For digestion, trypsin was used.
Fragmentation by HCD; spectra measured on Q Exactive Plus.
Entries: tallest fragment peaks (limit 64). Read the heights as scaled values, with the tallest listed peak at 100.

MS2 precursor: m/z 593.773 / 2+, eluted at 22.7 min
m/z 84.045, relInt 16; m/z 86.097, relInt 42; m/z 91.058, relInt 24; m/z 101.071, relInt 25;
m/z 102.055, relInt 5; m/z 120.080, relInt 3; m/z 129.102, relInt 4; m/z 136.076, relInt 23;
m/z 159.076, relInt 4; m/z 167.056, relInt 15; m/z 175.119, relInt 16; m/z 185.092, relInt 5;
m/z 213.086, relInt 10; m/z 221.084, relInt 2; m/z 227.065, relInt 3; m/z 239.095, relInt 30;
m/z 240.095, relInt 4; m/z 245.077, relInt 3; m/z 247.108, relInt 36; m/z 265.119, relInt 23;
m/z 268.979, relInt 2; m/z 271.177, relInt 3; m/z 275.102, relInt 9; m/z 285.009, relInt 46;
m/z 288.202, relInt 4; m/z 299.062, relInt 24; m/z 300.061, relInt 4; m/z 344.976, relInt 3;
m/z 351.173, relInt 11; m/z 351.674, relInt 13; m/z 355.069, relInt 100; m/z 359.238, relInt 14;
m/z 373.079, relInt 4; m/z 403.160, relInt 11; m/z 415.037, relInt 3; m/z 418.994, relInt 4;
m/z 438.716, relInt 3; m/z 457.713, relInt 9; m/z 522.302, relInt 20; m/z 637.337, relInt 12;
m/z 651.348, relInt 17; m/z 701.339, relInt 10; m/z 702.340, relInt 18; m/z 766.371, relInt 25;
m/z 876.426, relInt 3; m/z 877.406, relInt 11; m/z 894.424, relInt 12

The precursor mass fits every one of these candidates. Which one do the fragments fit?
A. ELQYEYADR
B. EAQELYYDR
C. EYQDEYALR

C: EYQDEYALR. The counts of b and y ions that match are 1 for A, 1 for B and 7 for C.

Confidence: very high
Ion assignments:
* 86.097 = Imm-L/I
* 766.371 = y6
* 101.071 = Imm-Q
* 265.119 = a2
* 136.076 = Imm-Y
* 522.302 = y4
* 651.348 = y5
* 175.119 = y1
* 84.045 = Imm-E-H2O
* 359.238 = y3
* 894.424 = y7
* 877.406 = y7-NH3
* 403.160 = b3-H2O
* 275.102 = b2-H2O
* 102.055 = a1
* 288.202 = y2
* 438.716 = y7-H2O++
* 876.426 = y7-H2O
* 271.177 = y2-NH3